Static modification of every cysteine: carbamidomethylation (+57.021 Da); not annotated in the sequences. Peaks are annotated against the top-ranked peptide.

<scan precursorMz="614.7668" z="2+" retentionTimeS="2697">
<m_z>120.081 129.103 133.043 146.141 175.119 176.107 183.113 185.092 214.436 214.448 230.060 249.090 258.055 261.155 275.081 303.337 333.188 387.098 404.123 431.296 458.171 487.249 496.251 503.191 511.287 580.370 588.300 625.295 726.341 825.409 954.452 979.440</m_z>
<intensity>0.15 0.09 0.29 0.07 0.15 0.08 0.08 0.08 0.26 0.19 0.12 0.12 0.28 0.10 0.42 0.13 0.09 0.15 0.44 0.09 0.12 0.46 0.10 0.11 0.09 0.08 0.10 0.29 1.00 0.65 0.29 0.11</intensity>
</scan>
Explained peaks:
* 726.34 = y6
* 825.41 = y7
* 404.12 = b3
* 275.08 = b2
* 133.04 = a1
* 954.45 = y8
* 625.30 = y5
* 258.06 = b2-NH3
* 387.10 = b3-NH3
* 175.12 = y1
* 503.19 = b4
* 496.25 = y4
* 333.19 = y3
Candidate sequences:
1. CNEVTEYSAR - secure
Modifications: only the fixed ones; Elemental formula: C49H77N15O20S; Precursor mass error: +0.0 ppm; Explained intensity: 63%; Bonds covered: 7 of 9; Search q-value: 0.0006; Protein match: UPF0577 protein KIAA1324-like (AWC38_SpisGene5271, A0A2B4SJ47); Taxon: Stylophora pistillata

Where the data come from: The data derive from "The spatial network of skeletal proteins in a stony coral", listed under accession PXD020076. Sampled organism(s): Stylophora pistillata. Proteolytic enzyme: trypsin. Measurements were performed with Q Exactive HF as the instrument.